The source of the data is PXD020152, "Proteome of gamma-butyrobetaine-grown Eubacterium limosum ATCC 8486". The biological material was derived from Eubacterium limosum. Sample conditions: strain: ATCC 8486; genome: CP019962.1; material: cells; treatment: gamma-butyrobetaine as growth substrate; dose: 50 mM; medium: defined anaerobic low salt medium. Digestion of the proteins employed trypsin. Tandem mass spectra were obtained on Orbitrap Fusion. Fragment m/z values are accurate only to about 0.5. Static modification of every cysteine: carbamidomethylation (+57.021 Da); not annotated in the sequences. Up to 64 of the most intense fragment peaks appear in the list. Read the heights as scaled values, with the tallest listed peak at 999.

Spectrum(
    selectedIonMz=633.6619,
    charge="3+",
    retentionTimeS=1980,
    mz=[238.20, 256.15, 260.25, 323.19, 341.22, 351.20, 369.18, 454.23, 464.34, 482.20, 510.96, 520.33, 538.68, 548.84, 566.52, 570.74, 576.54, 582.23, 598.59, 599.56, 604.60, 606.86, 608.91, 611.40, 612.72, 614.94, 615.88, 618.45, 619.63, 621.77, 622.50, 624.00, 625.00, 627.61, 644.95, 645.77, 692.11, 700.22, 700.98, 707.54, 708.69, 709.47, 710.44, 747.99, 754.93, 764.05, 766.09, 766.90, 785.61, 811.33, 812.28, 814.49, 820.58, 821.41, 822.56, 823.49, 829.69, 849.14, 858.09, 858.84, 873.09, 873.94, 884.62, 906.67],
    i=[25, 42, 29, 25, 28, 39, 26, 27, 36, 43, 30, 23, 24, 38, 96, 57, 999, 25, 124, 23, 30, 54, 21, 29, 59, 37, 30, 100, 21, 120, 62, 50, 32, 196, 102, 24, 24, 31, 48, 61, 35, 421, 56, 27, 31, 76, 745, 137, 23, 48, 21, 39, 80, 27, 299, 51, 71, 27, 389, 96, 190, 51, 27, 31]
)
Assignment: GPTLIECQVHEDFIKI
Match probability: 0.99
Mods: only the fixed ones; Molecular formula: C85H135N21O26S; Theoretical neutral mass: 1897.9608 Da; Precursor mass error: +1.6 ppm; Explained intensity: 57%; Backbone bonds with an ion: 7 of 15; Observed mass: 1897.964 Da; Stretches of unproven order: G1-P2, C7-D12, F13-I14, K15-I16
Peak identities: y2 at 260.25; y4 at 520.33; y10++ at 644.95; y11++ at 709.47; y12++ at 766.09; y13++ at 822.56; y14++ at 873.09; b3 at 256.15; b4 at 369.18; b5 at 482.20; b6 at 611.40; b14++ at 820.58; y5-NH3 at 618.45; y14-H2O+++ at 576.54; precursor-H2O+++ at 627.61; y5-NH3 M+1 at 619.63